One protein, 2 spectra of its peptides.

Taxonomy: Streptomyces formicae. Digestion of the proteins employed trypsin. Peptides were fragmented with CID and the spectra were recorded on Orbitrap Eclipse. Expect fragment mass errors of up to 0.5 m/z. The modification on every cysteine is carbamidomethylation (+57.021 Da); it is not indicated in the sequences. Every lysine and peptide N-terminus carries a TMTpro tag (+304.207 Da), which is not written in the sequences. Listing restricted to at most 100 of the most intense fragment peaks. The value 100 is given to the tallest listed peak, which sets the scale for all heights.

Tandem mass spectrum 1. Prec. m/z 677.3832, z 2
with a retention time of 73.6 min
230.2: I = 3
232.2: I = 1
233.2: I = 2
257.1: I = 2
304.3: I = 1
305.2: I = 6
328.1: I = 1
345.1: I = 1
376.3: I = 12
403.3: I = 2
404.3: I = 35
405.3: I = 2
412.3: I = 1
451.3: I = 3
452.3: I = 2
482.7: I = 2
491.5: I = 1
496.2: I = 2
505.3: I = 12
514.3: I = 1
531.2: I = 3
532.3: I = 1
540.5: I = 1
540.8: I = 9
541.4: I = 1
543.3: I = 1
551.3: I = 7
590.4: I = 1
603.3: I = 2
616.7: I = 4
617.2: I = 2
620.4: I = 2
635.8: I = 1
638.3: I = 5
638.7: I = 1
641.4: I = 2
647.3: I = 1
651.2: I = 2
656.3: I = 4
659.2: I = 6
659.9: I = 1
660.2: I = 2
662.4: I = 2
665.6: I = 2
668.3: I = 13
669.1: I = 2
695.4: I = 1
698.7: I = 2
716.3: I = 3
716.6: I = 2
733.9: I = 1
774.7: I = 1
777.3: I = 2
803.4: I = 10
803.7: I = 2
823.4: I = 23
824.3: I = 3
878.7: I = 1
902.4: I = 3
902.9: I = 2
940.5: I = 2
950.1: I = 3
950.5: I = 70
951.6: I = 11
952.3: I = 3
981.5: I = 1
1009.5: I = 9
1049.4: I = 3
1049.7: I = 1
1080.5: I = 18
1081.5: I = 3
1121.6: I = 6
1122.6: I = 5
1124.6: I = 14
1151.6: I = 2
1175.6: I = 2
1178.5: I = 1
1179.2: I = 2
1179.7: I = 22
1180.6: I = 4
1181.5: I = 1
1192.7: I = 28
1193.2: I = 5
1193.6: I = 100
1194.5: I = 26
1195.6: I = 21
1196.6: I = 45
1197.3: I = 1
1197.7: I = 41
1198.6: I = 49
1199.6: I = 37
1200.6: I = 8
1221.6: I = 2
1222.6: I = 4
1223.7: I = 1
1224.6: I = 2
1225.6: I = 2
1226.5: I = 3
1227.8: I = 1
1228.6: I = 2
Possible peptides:
  VFSGQWAVR (prob. 99%)
Marked peaks:
- 950.5: y(8)
- 404.3: b(1)
- 823.4: b(5)
- 1179.7: b(8)
- 1080.5: b(7)
- 668.3: p-H2O 2+
- 376.3: a(1)
- 951.6: y(8) 13C
- 803.4: y(7)
- 1009.5: b(6)
- 551.3: b(2)
- 659.2: y(5)
- 638.3: b(3)
- 1180.6: b(8) 13C
- 531.2: y(4)
- 824.3: b(5) 13C
- 1081.5: b(7) 13C
- 405.3: b(1) 13C
- 532.3: y(4) 13C

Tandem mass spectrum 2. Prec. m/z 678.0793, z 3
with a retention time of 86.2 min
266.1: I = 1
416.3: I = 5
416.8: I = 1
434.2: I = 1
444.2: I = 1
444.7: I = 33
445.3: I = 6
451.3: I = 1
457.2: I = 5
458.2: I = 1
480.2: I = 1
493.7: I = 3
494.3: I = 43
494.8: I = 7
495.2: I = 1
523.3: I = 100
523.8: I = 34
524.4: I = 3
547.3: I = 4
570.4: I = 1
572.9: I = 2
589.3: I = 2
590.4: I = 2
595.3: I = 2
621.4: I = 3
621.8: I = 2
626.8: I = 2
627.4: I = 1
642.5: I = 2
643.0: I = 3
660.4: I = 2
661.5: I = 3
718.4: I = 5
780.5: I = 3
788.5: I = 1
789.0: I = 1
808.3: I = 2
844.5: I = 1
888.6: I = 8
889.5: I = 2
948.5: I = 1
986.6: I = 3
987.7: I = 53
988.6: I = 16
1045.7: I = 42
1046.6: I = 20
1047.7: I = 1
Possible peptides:
  TALAGIGVPPAPILPGQR (prob. 99%)
Marked peaks:
- 523.3: y(10) 2+
- 987.7: b(8)
- 494.3: b(8) 2+
- 1045.7: y(10)
- 444.7: b(7) 2+
- 1046.6: y(10) 13C
- 988.6: b(8) 13C
- 888.6: b(7)
- 718.4: b(5)
- 457.2: y(4)
- 416.3: b(6) 2+
- 780.5: y(7)
- 661.5: b(4)
- 889.5: b(7) 13C
- 948.5: y(9)
- 458.2: y(4) 13C

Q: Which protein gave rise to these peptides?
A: 4'-phosphopantetheinyl transferase entD (KY5_0438, A0A291Q1T9).

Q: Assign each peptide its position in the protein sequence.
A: TALAGIGVPPAPILPGQR (62-79), VFSGQWAVR (208-216).

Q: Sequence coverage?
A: Covered residues: 27/241 (11%).